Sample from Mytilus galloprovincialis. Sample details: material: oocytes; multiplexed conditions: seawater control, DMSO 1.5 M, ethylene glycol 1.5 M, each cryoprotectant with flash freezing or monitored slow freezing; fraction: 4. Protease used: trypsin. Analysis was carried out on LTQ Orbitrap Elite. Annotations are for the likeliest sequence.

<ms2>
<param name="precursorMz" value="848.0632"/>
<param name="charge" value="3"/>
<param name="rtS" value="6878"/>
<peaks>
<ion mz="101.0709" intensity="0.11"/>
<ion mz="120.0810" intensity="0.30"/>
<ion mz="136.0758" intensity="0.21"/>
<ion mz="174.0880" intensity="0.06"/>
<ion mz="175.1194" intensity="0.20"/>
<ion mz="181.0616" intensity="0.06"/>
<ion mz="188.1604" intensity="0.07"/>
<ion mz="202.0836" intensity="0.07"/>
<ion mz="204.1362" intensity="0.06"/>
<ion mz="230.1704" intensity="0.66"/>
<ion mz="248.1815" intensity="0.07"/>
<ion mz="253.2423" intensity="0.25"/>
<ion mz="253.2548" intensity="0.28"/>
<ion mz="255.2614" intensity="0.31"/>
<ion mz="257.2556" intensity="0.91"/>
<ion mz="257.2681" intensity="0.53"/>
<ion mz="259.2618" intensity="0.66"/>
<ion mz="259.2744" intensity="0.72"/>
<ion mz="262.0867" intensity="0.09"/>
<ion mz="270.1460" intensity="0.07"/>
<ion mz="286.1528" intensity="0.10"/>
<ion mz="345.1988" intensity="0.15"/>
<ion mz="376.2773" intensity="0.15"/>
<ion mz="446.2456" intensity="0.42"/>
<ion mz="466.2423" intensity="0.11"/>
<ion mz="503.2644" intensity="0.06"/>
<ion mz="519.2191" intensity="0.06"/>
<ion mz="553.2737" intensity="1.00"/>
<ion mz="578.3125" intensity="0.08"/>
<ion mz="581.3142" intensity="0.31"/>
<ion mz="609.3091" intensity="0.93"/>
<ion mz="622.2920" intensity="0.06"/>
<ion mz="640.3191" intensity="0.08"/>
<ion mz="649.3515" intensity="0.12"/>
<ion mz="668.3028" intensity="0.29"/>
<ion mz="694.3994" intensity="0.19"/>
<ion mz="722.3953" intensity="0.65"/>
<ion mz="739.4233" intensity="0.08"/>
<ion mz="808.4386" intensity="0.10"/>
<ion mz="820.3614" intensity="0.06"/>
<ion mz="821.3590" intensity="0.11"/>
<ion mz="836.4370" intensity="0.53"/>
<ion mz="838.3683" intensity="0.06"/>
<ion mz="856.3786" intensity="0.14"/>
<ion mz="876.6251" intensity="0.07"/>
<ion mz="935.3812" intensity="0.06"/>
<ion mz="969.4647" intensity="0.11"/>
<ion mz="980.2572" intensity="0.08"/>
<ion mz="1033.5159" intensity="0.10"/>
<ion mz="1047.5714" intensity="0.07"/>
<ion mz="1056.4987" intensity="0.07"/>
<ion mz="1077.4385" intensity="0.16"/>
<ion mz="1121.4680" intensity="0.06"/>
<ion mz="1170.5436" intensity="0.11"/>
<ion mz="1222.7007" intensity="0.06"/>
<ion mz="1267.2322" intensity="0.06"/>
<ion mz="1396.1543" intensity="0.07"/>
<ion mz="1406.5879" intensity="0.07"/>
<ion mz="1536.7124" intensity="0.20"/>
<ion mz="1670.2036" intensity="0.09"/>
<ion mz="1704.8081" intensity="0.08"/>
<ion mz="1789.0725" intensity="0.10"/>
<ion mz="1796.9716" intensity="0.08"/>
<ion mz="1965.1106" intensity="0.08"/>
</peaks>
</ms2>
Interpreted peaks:
imm Q 101.0709
imm F 120.0810
imm Y 136.0758
internal NS-CO 174.0880
y1 175.1194
internal NS 202.0836
intact tag 230.1704
internal NM[Oxidation] 262.0867
y2-NH3 286.1528
b1 345.1988
b2 446.2456
y3 466.2423
y4 553.2737
a3 581.3142
b3 609.3091
y5 668.3028
a4 694.3994
b4 722.3953
a5 808.4386
b5 836.4370
y7-H2O 838.3683
y7 856.3786
y8 969.4647
b8-CH4SO 1033.5159
y9 1056.4987
y10 1170.5436
Rank 1: [TMT6plex]-DTYINM[Oxidation]GGQFNSLSTN[Deamidated]SYQR
P(correct): 99%
Mods: a TMT 6/10/11-plex tag on the N-terminus, oxidation on M6 and deamidation on N16; Elemental formula: C105[13C]4H165N28[15N]O39S; Matched intensity: 53%; Backbone bonds with an ion: 13 of 19; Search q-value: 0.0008; Protein: VWFD domain-containing protein (MGAL_10B092382A, A0A8B6HNF8); Position in protein: 2397-2416; Order taken from the database: M6-F10, S14-T15, Y18-Q19